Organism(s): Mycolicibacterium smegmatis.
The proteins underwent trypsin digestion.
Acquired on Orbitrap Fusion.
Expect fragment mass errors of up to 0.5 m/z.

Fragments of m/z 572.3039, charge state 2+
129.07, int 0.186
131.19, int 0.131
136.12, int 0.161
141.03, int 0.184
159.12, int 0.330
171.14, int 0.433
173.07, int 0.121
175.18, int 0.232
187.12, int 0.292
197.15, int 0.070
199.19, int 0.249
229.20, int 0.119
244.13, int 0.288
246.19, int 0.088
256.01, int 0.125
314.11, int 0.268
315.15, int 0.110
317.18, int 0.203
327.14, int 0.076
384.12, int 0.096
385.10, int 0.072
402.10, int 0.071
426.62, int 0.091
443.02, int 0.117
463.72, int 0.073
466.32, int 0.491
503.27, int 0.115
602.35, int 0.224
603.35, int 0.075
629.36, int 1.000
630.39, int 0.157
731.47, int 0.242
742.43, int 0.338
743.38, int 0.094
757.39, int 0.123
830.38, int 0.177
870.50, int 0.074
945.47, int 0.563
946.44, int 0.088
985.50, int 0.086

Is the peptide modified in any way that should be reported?
Modifications to report: none.

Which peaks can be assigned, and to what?
y1 +R = 175.18 | y2 +A = 246.19 | y3 +A = 317.18 | y5 +AD = 503.27 | y6 +V = 602.35 | y7 +E = 731.47 | y8 +V = 830.38 | y9 +D = 945.47 | b2 +VV = 199.19 | b3 +D = 314.11 | y2-NH3 = 229.20 | a2 = 171.14 | a9 = 870.50 | y6 isotope = 603.35 | y9 isotope = 946.44

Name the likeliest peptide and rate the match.
VVDVEVADAAR 99%

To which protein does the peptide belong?
Mitomycin antibiotics/polyketide fumonisin biosynthesis protein (MSMEG_1419, A0QSB4), residues 16 to 26.